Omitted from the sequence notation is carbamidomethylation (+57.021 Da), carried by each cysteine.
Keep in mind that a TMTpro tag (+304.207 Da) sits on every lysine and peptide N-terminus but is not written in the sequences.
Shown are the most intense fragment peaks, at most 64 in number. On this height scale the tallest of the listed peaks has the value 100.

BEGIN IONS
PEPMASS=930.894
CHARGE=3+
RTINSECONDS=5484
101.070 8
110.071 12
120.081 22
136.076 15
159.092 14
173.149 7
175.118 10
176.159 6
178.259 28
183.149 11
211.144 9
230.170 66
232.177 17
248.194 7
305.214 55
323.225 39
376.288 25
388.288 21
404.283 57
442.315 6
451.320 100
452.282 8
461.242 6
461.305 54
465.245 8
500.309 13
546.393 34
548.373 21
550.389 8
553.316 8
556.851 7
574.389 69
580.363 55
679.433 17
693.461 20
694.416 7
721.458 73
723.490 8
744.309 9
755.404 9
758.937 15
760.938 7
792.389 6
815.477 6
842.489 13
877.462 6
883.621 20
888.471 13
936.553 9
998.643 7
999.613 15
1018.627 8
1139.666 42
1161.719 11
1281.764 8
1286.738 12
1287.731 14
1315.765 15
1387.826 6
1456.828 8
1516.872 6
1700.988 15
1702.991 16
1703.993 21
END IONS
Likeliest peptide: FKDIFQEIYDKK (0.99)
Modifications: only the fixed ones
Intensity explained: 26%
Protein match: Isocitrate dehydrogenase [NADP] cytoplasmic (Idh1, O88844)
Protein's organism: Mus musculus
Measured neutral mass: 2789.660 Da
Order not fixed by the main ion series: K2-D3, F5-Q6
Explained peaks:
imm. Q 101.07
imm. F 120.08
imm. Y 136.08
tag ion 305.21
y2++ 442.32
y1+ 451.32
b1+ 452.28
b3++ 500.31
b4++ 556.85
b6++ 694.42
b7++ 758.94
b8++ 815.48
y2+ 883.62
y3+ 998.64
b3+ 999.61
y4+ 1161.72
b6+ 1387.83
b7+ 1516.87
Looks chimeric with: VGIFPISYVEK (2+), giving b2+ 461.31, b3+ 574.39, y2+ 580.36, y3+ 679.43, b4+ 721.46, b7+ 1018.63, y7+ 1139.67, y8+ 1286.74

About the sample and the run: The sample under study is from Mus musculus. The sample: material: heart. The digesting enzyme was trypsin. Setup: Orbitrap Fusion Lumos, HCD.